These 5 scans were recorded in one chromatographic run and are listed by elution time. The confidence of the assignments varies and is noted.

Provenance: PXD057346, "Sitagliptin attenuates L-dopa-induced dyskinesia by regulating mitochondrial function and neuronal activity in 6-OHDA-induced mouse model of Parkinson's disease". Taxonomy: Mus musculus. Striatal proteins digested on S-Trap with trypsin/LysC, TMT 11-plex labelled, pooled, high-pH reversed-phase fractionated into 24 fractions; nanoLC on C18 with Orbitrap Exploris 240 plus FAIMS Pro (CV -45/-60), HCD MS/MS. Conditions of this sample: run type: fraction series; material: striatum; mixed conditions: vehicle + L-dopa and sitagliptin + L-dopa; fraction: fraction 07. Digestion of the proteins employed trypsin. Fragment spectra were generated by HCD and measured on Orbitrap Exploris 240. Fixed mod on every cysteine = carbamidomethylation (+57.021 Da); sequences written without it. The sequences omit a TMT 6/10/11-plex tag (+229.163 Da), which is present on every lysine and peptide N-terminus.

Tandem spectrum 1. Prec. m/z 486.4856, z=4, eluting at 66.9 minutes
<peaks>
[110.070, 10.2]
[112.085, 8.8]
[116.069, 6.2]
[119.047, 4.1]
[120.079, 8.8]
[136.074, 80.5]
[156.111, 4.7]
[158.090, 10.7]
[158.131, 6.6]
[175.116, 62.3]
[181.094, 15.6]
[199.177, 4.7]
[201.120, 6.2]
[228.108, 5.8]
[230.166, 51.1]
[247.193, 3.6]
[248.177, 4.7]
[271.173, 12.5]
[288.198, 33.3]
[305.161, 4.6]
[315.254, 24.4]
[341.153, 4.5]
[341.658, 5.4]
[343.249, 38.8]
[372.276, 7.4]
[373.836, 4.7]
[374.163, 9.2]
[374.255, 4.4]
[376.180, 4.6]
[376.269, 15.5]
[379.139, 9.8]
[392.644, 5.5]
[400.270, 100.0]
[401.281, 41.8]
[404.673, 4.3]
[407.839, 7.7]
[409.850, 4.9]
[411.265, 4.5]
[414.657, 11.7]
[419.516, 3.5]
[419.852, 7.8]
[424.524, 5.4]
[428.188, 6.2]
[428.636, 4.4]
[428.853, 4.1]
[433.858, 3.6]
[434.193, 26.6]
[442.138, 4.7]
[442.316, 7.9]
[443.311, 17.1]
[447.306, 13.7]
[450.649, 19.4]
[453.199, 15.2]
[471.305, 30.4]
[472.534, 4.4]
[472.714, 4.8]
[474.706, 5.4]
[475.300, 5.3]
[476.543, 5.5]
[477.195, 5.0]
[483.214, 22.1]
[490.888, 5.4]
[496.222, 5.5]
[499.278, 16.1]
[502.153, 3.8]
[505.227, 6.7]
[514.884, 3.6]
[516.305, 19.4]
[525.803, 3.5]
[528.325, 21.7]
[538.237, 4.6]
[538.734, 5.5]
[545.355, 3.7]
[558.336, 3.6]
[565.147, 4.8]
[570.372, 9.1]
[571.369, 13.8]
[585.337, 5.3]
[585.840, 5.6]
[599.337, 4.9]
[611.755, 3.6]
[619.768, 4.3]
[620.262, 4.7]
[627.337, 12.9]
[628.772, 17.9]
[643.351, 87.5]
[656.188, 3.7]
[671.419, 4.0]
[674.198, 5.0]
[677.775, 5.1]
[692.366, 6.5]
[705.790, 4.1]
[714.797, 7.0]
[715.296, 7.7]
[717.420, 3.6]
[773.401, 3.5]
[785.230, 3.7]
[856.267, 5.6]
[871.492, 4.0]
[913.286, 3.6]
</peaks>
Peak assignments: 400.270 is b2, 643.351 is b5, 136.074 is immonium Y, 175.116 is y1, 230.166 is intact tag, 401.281 is y3, 343.249 is b1, 288.198 is y2, 471.305 is b3, 315.254 is a1, 528.325 is b4, 516.305 is y4, 443.311 is a3, 499.278 is y4-NH3, 627.337 is y5-NH3, 271.173 is y2-NH3, 158.090 is y1-NH3, 112.085 is immonium R-NH3, 372.276 is a2, 505.227 is y8++, 496.222 is y8-H2O++
Sequence: IGAGDYQPTEQDILR and a calcium ion in place of two protons (+37.947 Da), position not fixed by the fragments
Confidence in the match: 90%
Observed mass: 1941.913 Da

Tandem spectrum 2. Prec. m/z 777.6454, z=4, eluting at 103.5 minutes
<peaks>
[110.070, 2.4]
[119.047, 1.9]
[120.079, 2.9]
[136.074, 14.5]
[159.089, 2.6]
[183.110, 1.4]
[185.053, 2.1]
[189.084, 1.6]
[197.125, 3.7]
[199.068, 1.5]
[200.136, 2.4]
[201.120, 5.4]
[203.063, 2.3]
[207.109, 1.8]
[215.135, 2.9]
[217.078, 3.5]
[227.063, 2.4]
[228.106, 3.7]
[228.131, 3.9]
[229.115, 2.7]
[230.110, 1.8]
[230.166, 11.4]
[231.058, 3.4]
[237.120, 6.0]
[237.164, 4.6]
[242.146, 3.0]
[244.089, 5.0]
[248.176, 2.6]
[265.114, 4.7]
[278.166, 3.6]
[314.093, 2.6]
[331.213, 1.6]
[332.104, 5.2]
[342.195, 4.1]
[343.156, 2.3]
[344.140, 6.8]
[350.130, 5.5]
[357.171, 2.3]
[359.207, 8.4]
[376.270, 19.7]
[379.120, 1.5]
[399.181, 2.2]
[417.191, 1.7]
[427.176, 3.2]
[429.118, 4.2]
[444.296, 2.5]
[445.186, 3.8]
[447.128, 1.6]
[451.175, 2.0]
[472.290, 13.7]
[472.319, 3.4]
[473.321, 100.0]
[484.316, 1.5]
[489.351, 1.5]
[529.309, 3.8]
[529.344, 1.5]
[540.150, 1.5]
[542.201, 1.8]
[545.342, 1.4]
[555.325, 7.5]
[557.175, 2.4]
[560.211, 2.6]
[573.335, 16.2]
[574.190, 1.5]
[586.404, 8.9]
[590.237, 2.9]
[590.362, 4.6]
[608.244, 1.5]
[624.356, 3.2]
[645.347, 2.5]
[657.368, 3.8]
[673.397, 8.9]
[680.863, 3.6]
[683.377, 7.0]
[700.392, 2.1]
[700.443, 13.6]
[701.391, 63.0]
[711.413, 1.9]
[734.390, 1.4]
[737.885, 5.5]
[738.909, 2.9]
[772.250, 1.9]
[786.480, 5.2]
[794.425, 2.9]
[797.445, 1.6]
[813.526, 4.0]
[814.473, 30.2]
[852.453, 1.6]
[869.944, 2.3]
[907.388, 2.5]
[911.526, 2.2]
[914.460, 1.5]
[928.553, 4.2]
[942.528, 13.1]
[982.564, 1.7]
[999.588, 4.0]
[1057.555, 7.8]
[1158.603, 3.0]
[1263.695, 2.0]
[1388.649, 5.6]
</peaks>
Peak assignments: 473.321 is y2, 701.391 is b4, 814.473 is b5, 376.270 is y1, 573.335 is b3, 136.074 is immonium Y, 472.290 is b2, 700.443 is y4, 942.528 is b6, 230.166 is intact tag, 586.404 is y3, 673.397 is a4, 359.207 is b1, 1057.555 is b7, 555.325 is b3-H2O, 683.377 is b4-H2O, 344.140 is internal N(deam)DI, 237.120 is internal TY-CO, 1388.649 is b10, 737.885 is y11-NH3++, 350.130 is internal YAD, 201.120 is internal DI-CO, 332.104 is internal DTN(deam), 786.480 is a5, 244.089 is internal QD, 265.114 is internal TY, 237.164 is y2++, 928.553 is y6, 813.526 is y5, 999.588 is y7, 228.131 is internal LN, 445.186 is internal TN(deam)DI, 197.125 is internal IT-H2O, 217.078 is internal DT, 231.058 is internal N(deam)D, 242.146 is internal QI, 1158.603 is b8, 215.135 is internal IT, 229.115 is internal DI, 314.093 is internal DTN(deam)-H2O, 444.296 is a2, 200.136 is internal LN-CO, 203.063 is internal N(deam)D-CO, 357.171 is internal IQD, 343.156 is internal DLN, 911.526 is y6-NH3, 1263.695 is y9, 451.175 is internal TYAD, 230.110 is internal TQ, 982.564 is y7-NH3, 797.445 is b5-NH3, 189.084 is internal DT-CO, 447.128 is internal DTN(deam)D, 331.213 is a1, 199.068 is internal DT-H2O, 545.342 is a3
Sequence: EITQIQDTN(deam)DIN(deam)DITYADLNLPK
Confidence in the match: 85%
Not ruled out: EITQIQDTN(deam)DINDITYADLNLPK as its M+1 isotope [10%]
Deamidation and a 13C precursor both add about 1 Da.
Modifications: deamidation on N9 and deamidation on N12
Explained intensity: 81%
Observed mass: 3106.552 Da

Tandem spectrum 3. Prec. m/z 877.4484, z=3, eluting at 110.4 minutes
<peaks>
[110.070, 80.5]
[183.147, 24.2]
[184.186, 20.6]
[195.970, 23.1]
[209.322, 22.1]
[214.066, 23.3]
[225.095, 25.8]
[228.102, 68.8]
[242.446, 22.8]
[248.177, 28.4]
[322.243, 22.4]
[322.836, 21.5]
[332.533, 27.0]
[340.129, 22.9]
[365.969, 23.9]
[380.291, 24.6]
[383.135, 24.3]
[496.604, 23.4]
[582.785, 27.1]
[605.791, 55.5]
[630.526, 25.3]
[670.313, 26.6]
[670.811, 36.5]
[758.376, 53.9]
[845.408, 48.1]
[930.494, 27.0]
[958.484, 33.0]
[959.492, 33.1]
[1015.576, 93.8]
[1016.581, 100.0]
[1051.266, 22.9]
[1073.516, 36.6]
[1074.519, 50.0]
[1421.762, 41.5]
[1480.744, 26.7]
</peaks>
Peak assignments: 1016.581 is y9 isotope, 1015.576 is y9, 110.070 is immonium H, 605.791 is b9++, 758.376 is b5, 845.408 is b6, 1073.516 is b8, 670.811 is b10++ isotope, 959.492 is b7 isotope, 958.484 is b7, 930.494 is a7, 670.313 is b10++
Sequence: IANDN(deam)SLN(deam)HEYLPILGLAEFR
Confidence in the match: 65%
Not ruled out: IAN(deam)DNSLN(deam)HEYLPILGLAEFR [20%]
The doubt is over which residue is modified.
Observed mass: 2629.323 Da

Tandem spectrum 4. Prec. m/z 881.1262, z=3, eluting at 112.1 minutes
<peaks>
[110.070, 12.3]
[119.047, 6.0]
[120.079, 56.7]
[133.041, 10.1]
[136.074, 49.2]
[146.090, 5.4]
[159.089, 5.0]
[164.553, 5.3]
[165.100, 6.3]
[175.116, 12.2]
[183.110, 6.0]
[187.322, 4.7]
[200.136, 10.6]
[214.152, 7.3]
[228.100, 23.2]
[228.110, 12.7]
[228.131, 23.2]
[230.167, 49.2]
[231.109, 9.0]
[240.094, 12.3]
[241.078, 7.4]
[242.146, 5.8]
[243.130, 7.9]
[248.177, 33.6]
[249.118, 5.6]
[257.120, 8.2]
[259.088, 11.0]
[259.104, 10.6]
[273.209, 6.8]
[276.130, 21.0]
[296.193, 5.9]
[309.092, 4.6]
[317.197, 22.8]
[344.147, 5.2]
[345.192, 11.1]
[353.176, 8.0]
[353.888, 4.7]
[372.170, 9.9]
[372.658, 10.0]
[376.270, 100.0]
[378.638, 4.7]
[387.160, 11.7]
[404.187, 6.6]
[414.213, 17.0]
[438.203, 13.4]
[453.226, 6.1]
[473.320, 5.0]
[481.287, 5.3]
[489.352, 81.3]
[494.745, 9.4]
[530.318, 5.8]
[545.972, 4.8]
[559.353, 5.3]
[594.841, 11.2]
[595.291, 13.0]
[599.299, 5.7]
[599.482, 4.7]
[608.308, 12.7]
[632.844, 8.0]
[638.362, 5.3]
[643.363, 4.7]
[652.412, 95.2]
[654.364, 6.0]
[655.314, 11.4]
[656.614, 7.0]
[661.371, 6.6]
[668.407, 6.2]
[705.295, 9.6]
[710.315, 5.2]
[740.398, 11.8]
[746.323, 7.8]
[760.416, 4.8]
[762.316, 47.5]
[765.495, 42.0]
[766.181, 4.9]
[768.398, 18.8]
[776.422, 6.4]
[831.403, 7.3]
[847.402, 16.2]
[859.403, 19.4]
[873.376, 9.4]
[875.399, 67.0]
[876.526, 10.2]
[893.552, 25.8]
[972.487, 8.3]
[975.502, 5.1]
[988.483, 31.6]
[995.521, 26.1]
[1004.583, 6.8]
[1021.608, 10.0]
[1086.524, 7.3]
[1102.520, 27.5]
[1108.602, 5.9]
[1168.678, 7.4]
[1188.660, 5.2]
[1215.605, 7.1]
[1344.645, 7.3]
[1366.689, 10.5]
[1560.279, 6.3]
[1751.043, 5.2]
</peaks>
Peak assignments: 376.270 is y1, 652.412 is y3, 489.352 is y2, 875.399 is b6, 120.079 is immonium F, 136.074 is immonium Y, 230.167 is intact tag, 762.316 is b5, 765.495 is y4, 988.483 is b7, 1102.520 is b8, 893.552 is y5, 228.131 is internal LN, 317.197 is a1, 276.130 is internal FQ, 847.402 is a6, 345.192 is b1, 259.088 is internal EE, 200.136 is internal LN-CO, 876.526 is y5-NH3, 133.041 is immonium C(cam), 1021.608 is y6, 372.170 is internal LEE, 705.295 is b4, 257.120 is internal QQ, 243.130 is internal LE, 1168.678 is y7, 241.078 is internal EE-H2O, 214.152 is internal QL-CO, 1344.645 is b10, 1215.605 is b9, 1004.583 is y6-NH3, 404.187 is internal FQQ, 242.146 is internal QL
Sequence: DCP(ox)SGILNLEEFQQLYIK
Confidence in the match: 75%
Observed mass: 2640.357 Da

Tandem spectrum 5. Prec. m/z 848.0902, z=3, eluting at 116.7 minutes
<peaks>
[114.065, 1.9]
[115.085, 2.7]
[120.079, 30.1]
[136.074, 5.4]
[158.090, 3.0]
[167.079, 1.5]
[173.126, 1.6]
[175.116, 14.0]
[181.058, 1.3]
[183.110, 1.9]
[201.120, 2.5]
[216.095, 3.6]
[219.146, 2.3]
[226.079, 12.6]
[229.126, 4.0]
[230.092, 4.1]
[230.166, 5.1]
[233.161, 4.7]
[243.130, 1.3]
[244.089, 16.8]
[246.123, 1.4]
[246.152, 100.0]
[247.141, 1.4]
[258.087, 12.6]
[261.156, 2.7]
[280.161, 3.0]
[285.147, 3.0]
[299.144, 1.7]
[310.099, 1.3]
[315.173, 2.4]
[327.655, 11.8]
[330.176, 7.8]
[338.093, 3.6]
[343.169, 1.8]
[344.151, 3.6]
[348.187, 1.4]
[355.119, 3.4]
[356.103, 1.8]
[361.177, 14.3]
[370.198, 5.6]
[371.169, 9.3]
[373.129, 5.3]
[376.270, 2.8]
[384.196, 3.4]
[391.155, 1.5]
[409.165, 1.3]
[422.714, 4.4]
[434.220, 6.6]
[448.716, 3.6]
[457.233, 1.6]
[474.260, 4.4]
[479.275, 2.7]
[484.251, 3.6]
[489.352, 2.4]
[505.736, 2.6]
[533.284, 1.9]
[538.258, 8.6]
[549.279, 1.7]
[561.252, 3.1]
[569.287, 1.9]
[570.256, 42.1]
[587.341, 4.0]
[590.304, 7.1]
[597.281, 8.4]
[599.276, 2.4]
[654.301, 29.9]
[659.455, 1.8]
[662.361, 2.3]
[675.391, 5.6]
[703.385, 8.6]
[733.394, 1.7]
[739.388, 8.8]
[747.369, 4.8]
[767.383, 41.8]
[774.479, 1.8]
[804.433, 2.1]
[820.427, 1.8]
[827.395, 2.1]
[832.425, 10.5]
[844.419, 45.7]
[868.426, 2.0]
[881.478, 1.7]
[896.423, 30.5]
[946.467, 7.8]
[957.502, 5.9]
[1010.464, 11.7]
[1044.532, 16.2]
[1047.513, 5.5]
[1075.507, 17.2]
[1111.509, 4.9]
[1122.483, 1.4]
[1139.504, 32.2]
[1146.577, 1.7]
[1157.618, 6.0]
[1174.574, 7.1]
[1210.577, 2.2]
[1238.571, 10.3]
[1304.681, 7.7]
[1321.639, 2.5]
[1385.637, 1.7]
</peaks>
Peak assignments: 246.152 is y2, 844.419 is y7, 767.383 is b5, 1139.504 is b8, 896.423 is b6, 120.079 is immonium F, 654.301 is b4, 1075.507 is b8-CH4SO, 244.089 is internal EN, 1044.532 is y9, 361.177 is y3, 175.116 is y1, 226.079 is internal EN-H2O, 258.087 is internal PC, 1010.464 is b7, 832.425 is b6-CH4SO, 1238.571 is b9, 371.169 is internal LPC, 739.388 is a5, 703.385 is b5-CH4SO, 597.281 is b3, 946.467 is b7-CH4SO, 330.176 is internal FLS-H2O, 1304.681 is y11, 1174.574 is b9-CH4SO, 590.304 is b4-CH4SO, 434.220 is b2, 1157.618 is y10, 957.502 is y8, 136.074 is immonium Y, 373.129 is internal ENE, 230.166 is intact tag, 1111.509 is a8, 747.369 is y6, 233.161 is internal FL-CO, 474.260 is y4, 422.714 is y7++, 230.092 is internal PC-CO, 587.341 is y5, 229.126 is y2-NH3, 216.095 is internal EN-CO, 344.151 is y3-NH3, 484.251 is internal LPCI, 355.119 is internal ENE-H2O, 158.090 is y1-NH3, 261.156 is internal FL, 1321.639 is b10-CH4SO, 201.120 is internal LS, 599.276 is internal PCILN(deam), 219.146 is internal VF-CO, 1210.577 is a9, 827.395 is y7-NH3, 868.426 is a6, 183.110 is internal LS-H2O, 569.287 is a3, 533.284 is b3-CH4SO, 343.169 is y3-H2O, 1385.637 is b10, 457.233 is y4-NH3, 173.126 is internal LS-CO, 247.141 is internal VF, 348.187 is internal FLS, 1122.483 is b8-NH3, 243.130 is internal IE
Sequence: GM(ox)YGIENEVFLSLPCILN(deam)AR
Confidence in the match: 99%
Modifications: oxidation on M2 and deamidation on N18
Explained intensity: 82%
Observed mass: 2541.249 Da